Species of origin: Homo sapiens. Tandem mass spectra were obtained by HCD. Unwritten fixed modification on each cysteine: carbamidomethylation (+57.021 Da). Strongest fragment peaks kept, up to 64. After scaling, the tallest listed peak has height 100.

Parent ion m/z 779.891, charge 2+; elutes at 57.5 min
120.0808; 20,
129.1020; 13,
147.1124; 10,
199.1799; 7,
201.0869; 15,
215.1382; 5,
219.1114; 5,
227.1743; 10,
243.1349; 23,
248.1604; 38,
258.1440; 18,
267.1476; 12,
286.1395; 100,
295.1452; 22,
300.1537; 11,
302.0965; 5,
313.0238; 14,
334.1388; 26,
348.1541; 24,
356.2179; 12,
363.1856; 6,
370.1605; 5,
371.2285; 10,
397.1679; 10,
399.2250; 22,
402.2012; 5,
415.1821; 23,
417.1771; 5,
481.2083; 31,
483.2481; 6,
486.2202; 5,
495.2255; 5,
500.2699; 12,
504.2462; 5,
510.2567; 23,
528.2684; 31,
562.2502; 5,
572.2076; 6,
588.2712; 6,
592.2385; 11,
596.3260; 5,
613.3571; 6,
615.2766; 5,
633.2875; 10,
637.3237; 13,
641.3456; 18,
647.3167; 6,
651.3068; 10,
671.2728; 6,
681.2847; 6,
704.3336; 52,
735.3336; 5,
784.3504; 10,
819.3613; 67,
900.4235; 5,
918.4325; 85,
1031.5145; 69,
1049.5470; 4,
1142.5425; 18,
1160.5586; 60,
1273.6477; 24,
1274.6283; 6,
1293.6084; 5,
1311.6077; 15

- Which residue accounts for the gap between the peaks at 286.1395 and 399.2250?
  A gap of 113.0855 fits leucine or isoleucine (L/I), residue mass 113.0841.

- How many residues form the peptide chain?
  The peptide has 14 residues.

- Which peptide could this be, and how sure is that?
  GDILELVDGHFDTK 99%

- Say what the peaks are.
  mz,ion
147.1124,y1 +K
248.1604,y2 +T
363.1856,y3 +D
510.2567,y4 +F
647.3167,y5 +H
704.3336,y6 +G
819.3613,y7 +D
918.4325,y8 +V
1031.5145,y9 +L
1160.5586,y10 +E
1273.6477,y11 +L
637.3237,y11^2+
286.1395,b3 +GDI
399.2250,b4 +L
528.2684,b5 +E
641.3456,b6 +L
1311.6077,b12
129.1020,y1-18
900.4235,y8-18
1142.5425,y10-18
1293.6084,b12-18
258.1440,a3
371.2285,a4
500.2699,a5
613.3571,a6
199.1799,internal-IL-28
215.1382,internal-LE-28
227.1743,internal-IL
243.1349,internal-LE
356.2179,internal-ILE
120.0808,imm. F

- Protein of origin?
  Enolase-phosphatase E1 (ENOPH1, Q9UHY7), residues 170 to 183.

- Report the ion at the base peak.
  m/z 286.1395 is b3: the first 3 residues (GDI), charge 1+.